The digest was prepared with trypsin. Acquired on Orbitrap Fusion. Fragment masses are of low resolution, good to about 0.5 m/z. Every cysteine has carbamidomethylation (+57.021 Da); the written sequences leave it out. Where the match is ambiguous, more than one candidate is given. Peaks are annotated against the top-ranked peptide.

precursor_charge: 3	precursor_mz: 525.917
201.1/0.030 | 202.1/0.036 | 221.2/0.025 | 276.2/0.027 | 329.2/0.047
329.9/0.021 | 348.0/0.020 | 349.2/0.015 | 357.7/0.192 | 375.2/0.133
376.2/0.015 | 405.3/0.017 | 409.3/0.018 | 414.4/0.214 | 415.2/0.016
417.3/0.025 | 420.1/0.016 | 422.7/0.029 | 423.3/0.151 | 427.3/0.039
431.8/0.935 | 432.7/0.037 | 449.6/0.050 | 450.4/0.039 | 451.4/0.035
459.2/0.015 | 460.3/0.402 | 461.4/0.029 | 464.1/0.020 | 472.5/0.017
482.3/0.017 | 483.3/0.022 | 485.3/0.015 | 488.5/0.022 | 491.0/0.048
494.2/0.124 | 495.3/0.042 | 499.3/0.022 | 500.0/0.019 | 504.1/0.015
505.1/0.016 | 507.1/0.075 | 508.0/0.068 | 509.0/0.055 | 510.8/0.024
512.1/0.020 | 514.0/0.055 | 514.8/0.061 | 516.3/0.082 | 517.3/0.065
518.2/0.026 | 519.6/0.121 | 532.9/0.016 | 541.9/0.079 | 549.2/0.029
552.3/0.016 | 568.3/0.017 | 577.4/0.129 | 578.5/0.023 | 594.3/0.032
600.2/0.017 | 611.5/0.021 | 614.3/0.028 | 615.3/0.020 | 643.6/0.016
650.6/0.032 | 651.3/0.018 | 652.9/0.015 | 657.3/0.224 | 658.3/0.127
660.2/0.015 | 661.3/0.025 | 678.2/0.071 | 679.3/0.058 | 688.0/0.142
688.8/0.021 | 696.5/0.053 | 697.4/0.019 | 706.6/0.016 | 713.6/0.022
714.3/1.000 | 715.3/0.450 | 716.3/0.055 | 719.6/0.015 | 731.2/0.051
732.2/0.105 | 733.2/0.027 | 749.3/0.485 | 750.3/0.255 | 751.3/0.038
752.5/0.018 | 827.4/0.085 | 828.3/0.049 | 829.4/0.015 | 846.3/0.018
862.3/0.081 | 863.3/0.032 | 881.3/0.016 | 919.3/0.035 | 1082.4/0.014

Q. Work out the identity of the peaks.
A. 276.2 -> y2 | 494.2 -> y4 | 657.3 -> y5 | 714.3 -> y6 | 357.7 -> y6^2 | 827.4 -> y7 | 414.4 -> y7^2 | 614.3 -> y11^2 | 688.0 -> y12^2 | 202.1 -> b2 | 549.2 -> b5 | 678.2 -> b6 | 749.3 -> b7 | 375.2 -> b7^2 | 862.3 -> b8 | 431.8 -> b8^2 | 919.3 -> b9 | 460.3 -> b9^2 | 577.4 -> b11^2 | 731.2 -> b7-H2O | 732.2 -> b7-NH3 | 495.3 -> y4 13C | 658.3 -> y5 13C | 733.2 -> b7-NH3 13C | 750.3 -> b7 13C | 828.3 -> y7 13C | 863.3 -> b8 13C

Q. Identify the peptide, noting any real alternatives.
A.
- SNFAEEALGYAFEK (0.99)

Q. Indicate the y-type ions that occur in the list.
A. y2, y4, y5, y6, y7, y11 and y12.

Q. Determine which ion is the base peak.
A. m/z: 714.3 | Ion: y6 | Description: the last 6 residues (GYAFEK), charge 1+

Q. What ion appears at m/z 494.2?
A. The ion at m/z 494.2 is y4, corresponding to the last 4 residues (AFEK), charge 1+.

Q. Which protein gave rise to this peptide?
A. Putative nitroreductase TM1586 domain-containing protein (B2M23_08865, A0AAC9QTR5), residues 85 to 98; it is shared, with other genes numbering 1.